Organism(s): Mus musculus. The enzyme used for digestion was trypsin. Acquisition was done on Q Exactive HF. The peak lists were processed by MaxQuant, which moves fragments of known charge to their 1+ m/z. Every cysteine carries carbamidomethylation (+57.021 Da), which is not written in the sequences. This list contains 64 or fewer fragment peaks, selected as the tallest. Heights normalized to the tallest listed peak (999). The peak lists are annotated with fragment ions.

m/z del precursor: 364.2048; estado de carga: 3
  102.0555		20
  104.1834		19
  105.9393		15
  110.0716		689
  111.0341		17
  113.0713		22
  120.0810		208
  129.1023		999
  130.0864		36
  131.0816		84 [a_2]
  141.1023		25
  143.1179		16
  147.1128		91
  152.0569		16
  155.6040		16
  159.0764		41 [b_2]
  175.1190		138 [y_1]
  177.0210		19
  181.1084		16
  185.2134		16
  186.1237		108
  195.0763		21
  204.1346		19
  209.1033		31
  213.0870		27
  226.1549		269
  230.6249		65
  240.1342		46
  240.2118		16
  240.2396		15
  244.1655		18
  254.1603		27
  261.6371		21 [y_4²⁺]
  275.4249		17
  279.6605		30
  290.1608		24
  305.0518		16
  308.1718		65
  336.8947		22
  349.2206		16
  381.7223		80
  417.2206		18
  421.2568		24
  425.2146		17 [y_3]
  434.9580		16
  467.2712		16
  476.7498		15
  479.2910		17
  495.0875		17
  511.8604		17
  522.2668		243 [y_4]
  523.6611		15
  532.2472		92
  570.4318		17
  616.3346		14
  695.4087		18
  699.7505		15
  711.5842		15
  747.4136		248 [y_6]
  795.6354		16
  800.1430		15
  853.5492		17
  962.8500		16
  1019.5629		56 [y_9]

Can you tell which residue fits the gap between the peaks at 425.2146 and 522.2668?
The gap is 97.0522, which matches proline (P), residue mass 97.0528.

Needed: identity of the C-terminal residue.
Arginine (R)

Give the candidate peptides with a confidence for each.
* ASGKPKPSYR, high, 99%

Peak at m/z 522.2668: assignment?
m/z 522.2668 is y_4: the last 4 residues (PSYR), charge 1+.

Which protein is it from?
Contactin-3 (Cntn3, Q07409), residues 341 to 350.